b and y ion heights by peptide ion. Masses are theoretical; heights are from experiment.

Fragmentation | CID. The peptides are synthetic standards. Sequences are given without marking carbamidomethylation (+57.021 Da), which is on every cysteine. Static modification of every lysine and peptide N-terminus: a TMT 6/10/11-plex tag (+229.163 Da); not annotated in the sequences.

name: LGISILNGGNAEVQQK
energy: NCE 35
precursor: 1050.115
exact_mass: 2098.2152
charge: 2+
mz_values: [1273.670, 1386.754, 713.476, 826.560, 1159.627, 600.392, 940.603, 731.461, 513.360, 1368.768, 632.393, 1586.870, 931.541, 400.276, 1102.605, 1467.837, 504.334, 1168.689, 1239.726, 376.276, 860.504, 997.624, 1499.838, 1756.975, 1595.895, 1723.954, 343.254, 1699.954, 878.991, 1054.646, 693.881]
intensity_values: [9999, 9198, 8700, 8100, 8100, 7201, 6699, 5698, 5297, 5097, 4599, 4599, 3601, 3501, 3200, 3100, 3000, 2900, 2900, 2800, 2500, 2400, 2300, 2300, 2099, 1700, 1500, 500, 400, 300, 100]
assignment: ["y10", "y11", "b5", "b6", "y9", "b4", "b7", "y4", "b3", "b12", "y3", "y13", "y6", "b2", "y8", "b13", "y2", "b10", "b11", "y1", "y5", "b8", "y12", "y15", "b14", "b15", "b1", "y14", "y15^2+", "b9", "y11^2+"]

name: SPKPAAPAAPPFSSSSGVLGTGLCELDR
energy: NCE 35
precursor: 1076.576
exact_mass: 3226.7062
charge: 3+
mz_values: [989.981, 1249.767, 1048.083, 1020.478, 1527.305, 625.387, 1133.562, 589.869, 1104.625, 1289.652, 1550.748, 805.387, 998.549, 1010.640, 505.824, 1376.684, 673.913, 732.362, 1061.018, 1178.730, 795.974, 1229.108, 868.566, 1463.716, 532.273, 839.490, 939.603, 1025.499, 1109.544, 1978.954, 1996.090, 771.513, 883.006, 941.454, 963.456, 1180.581, 403.230, 722.440, 926.522, 1232.630, 1268.712, 1348.728, 386.260, 470.305, 692.303, 862.409, 1443.872, 1456.263, 1469.791, 1590.941, 510.743, 819.394, 1145.063, 1183.660, 1346.820]
intensity_values: [9999, 5898, 3501, 2600, 2400, 1999, 1700, 1500, 1300, 1100, 1100, 1000, 1000, 1000, 900, 900, 800, 800, 800, 800, 700, 700, 600, 600, 500, 500, 500, 500, 500, 500, 500, 400, 400, 400, 400, 400, 300, 300, 300, 300, 300, 300, 200, 200, 200, 200, 200, 200, 200, 200, 100, 100, 100, 100, 100]
assignment: ["y19^2+", "b9", "b18^2+", "y9", "b27^2+", "b9^2+", "y10", "b8^2+", "b19^2+", "y12", "y15", "y6", "b17^2+", "b6", "b6^2+", "y13", "b10^2+", "y14^2+", "y21^2+", "b8", "b12^2+", "y25^2+", "b4", "y14", "y4", "b13^2+", "b5", "y20^2+", "y22^2+", "y19", "b17", "b3", "b14^2+", "y18^2+", "y8", "y24^2+", "y3", "b11^2+", "b15^2+", "y11", "b23^2+", "b24^2+", "b3^2+", "b5^2+", "y5", "y7", "b11", "y27^2+", "b26^2+", "b12", "y9^2+", "y16^2+", "y23^2+", "b21^2+", "b10"]

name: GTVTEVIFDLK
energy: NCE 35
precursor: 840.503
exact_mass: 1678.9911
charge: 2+
mz_values: [489.360, 1191.646, 816.466, 717.398, 929.551, 751.455, 864.539, 604.387, 1193.698, 963.608, 487.308, 1076.619, 1304.730, 1092.650, 376.276, 388.239, 646.887, 588.355, 697.411, 1393.814, 546.829, 1292.766, 287.192, 482.307, 597.353, 432.773]
intensity_values: [9999, 9223, 6557, 5668, 3444, 3332, 2888, 2556, 2333, 1888, 1444, 1111, 1000, 889, 778, 778, 778, 666, 444, 444, 333, 333, 222, 222, 222, 111]
assignment: ["y2", "b9", "b6", "b5", "b7", "y4", "y5", "y3", "y8", "y6", "b3", "b8", "b10", "y7", "y1", "b2", "y9^2+", "b4", "y10^2+", "y10", "y7^2+", "y9", "b1", "y6^2+", "y8^2+", "y5^2+"]

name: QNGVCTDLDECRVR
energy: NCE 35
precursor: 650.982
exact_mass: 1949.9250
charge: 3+
mz_values: [474.240, 360.185, 1004.467, 628.362, 295.663, 839.380, 1232.578, 888.914, 889.440, 529.293, 788.392, 797.359, 358.229, 417.698, 472.272, 719.362, 274.187, 531.753, 582.277, 740.338, 947.473, 1361.620, 590.319, 662.293, 834.389, 1117.551, 711.827]
intensity_values: [9999, 5200, 4599, 2900, 2099, 2099, 1800, 1500, 1500, 1200, 900, 900, 500, 500, 400, 400, 300, 300, 300, 300, 300, 300, 200, 200, 200, 200, 100]
assignment: ["y7^2+", "y5^2+", "b7", "b4", "y4^2+", "b12^2+", "b9", "b13^2+", "b6", "b3", "b5", "y13^2+", "b1", "y6^2+", "b2", "y5", "y2", "y8^2+", "y9^2+", "y12^2+", "y7", "b10", "y4", "y10^2+", "y6", "b8", "y11^2+"]

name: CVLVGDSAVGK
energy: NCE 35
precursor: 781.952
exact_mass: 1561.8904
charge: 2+
mz_values: [690.435, 873.470, 862.483, 602.353, 701.422, 961.552, 1074.636, 433.297, 489.269, 390.201, 1130.608, 603.403, 1173.704, 532.366, 1031.539, 758.443, 805.462, 376.276, 960.502, 1187.629]
intensity_values: [9999, 8598, 7900, 6401, 6401, 4399, 3601, 3501, 3300, 3200, 2099, 1800, 1800, 1700, 1400, 1200, 1200, 1100, 1100, 700]
assignment: ["y5", "b6", "y7", "b3", "b4", "y8", "y9", "y2", "b2", "b1", "b9", "y4", "y10", "y3", "b8", "b5", "y6", "y1", "b7", "b10"]

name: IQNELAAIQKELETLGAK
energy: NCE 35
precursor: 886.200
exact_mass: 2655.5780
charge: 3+
mz_values: [969.557, 849.004, 504.334, 718.466, 1020.591, 1077.133, 1157.673, 905.546, 784.482, 847.509, 1105.643, 714.398, 960.593, 915.559, 376.276, 1141.162, 617.418, 844.522, 1093.643, 787.980, 827.482, 898.520, 1089.635, 723.950, 972.101, 585.356, 1210.699, 343.254, 1082.641, 471.313, 447.313, 1036.622, 1446.893, 1574.952, 545.321, 1688.036, 880.040, 1759.073]
intensity_values: [9999, 7402, 6498, 5698, 5200, 5200, 5200, 5097, 4799, 4399, 4199, 3999, 3999, 3701, 3601, 3601, 3501, 3501, 3401, 3300, 3000, 2700, 2400, 2199, 2199, 1800, 1800, 1700, 1700, 1500, 1200, 1000, 600, 500, 400, 400, 200, 200]
assignment: ["b7", "b11^2+", "y3", "y5", "b14^2+", "b15^2+", "y17^2+", "b12^2+", "b10^2+", "y6", "b16^2+", "b4", "y7", "y13^2+", "y1", "b17^2+", "y4", "y11^2+", "y16^2+", "y10^2+", "b5", "b6", "y8", "y9^2+", "y14^2+", "b3", "b9", "b1", "b8", "b2", "y2", "y15^2+", "y9", "y10", "y8^2+", "y11", "y12^2+", "y12"]

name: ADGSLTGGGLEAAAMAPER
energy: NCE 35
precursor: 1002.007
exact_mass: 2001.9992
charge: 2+
mz_values: [1587.780, 674.329, 945.446, 1229.594, 416.234, 472.251, 745.366, 1330.642, 816.403, 673.372, 473.256, 560.288, 1187.611, 1602.799, 1058.530, 1530.758, 1329.685, 774.419, 301.207, 401.214, 558.279, 831.441, 1443.726, 603.292, 1172.573, 1258.648, 1531.762, 888.462, 1400.722, 1702.807, 1828.895, 529.769, 665.825, 1115.551, 615.301]
intensity_values: [9999, 8568, 8095, 7616, 7143, 7143, 6904, 6430, 5712, 4760, 4284, 3808, 3808, 3571, 2380, 2380, 2142, 1904, 1666, 1666, 1666, 1666, 1666, 1428, 1428, 1428, 1428, 1190, 1190, 1190, 1190, 714, 714, 714, 476]
assignment: ["y17", "y6", "y9", "y13", "b2", "y4", "y7", "y14", "y8", "b5", "b3", "b4", "b11", "b16", "y10", "y16", "b13", "b6", "b1", "y3", "y11^2+", "b7", "y15", "y5", "y12", "b12", "b15", "b8", "b14", "y18", "b18", "y10^2+", "y14^2+", "y11", "y13^2+"]

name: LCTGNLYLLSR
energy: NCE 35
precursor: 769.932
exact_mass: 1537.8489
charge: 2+
mz_values: [343.254, 775.397, 503.285, 604.333, 651.382, 488.319, 661.354, 375.235, 262.151, 764.466, 598.808, 518.793]
intensity_values: [9999, 9501, 8100, 5097, 4599, 3000, 2400, 2199, 1500, 1500, 400, 300]
assignment: ["b1", "b5", "b2", "b3", "y5", "y4", "b4", "y3", "y2", "y6", "y10^2+", "y9^2+"]

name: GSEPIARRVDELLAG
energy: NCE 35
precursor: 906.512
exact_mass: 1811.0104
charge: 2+
mz_values: [655.873, 833.478, 503.266, 868.996, 720.394, 598.359, 776.936, 606.857, 1309.759, 713.403, 784.440, 872.484, 1310.738, 763.420, 374.224, 548.825, 719.904, 940.541, 287.192, 470.774, 600.319, 716.383, 1028.585, 1099.622, 502.287, 617.314]
intensity_values: [9999, 2600, 2099, 1899, 1700, 1400, 1400, 1100, 1100, 800, 600, 600, 600, 500, 400, 400, 400, 300, 200, 200, 200, 200, 200, 200, 100, 100]
assignment: ["b10^2+", "b13^2+", "b3", "b14^2+", "b11^2+", "b9^2+", "b12^2+", "y11^2+", "y12", "b5", "b6", "y8", "b10", "y14^2+", "b2", "b8^2+", "y13^2+", "b7", "b1", "b7^2+", "b4", "y7", "y9", "y10", "y5", "y6"]

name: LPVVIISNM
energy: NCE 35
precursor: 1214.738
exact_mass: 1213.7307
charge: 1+
mz_values: [751.528, 864.612, 638.444, 951.644, 1065.687, 539.375, 872.491, 343.254, 440.307, 577.301]
intensity_values: [9999, 9999, 6699, 4299, 3100, 2500, 1600, 600, 300, 100]
assignment: ["b5", "b6", "b4", "b7", "b8", "b3", "y8", "b1", "b2", "y5"]